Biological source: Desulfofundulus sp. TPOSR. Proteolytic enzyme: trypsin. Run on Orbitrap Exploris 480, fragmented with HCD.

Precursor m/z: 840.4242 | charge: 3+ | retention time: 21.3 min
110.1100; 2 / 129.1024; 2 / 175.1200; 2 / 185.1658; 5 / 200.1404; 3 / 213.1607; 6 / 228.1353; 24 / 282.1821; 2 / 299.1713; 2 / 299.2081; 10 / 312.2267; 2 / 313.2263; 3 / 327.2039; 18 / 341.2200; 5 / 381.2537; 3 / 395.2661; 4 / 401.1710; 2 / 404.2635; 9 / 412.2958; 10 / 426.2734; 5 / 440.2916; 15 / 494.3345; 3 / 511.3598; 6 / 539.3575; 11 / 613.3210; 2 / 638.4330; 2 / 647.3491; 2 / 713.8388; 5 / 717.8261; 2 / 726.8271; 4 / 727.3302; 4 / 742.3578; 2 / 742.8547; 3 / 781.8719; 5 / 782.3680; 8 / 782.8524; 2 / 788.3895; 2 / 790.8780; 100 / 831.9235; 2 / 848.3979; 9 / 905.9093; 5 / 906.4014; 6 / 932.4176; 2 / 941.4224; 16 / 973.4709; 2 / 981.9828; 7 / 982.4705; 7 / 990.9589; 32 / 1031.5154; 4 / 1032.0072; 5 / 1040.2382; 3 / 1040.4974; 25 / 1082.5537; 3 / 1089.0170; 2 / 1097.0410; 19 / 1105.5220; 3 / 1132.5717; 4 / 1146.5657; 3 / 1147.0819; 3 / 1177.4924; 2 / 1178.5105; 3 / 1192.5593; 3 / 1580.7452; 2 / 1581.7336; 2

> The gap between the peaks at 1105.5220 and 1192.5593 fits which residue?
A gap of 87.0373 fits serine (S), residue mass 87.0320.

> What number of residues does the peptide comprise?
Length: 24 residues.

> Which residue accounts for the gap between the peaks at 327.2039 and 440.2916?
The interval measures 113.0877 and matches leucine or isoleucine (L/I), residue mass 113.0841.

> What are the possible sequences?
{"GGLVLVVADDPGPHSSQNEQDTRK": "secure"}

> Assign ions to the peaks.
404.2635 y(3) +TRK
647.3491 y(5) +QD
1105.5220 y(9)
1192.5593 y(10) +S
713.8388 y(12)^2+ +PH
742.3578 y(13)^2+ +G
1580.7452 y(14) +P
790.8780 y(14)^2+
848.3979 y(15)^2+ +D
905.9093 y(16)^2+ +D
941.4224 y(17)^2+ +A
990.9589 y(18)^2+ +V
1040.4974 y(19)^2+ +V
1097.0410 y(20)^2+ +L
1146.5657 y(21)^2+ +V
228.1353 b(3) +GGL
327.2039 b(4) +V
440.2916 b(5) +L
539.3575 b(6) +V
638.4330 b(7) +V
129.1024 y(1)-18
781.8719 y(14)-18^2+
782.3680 y(14)-17^2+
932.4176 y(17)-18^2+
200.1404 a(3)
299.2081 a(4)
412.2958 a(5)
511.3598 a(6)
185.1658 int LV-28
213.1607 int LV
401.1710 int VADD
742.8547 y(13)^2+ isotope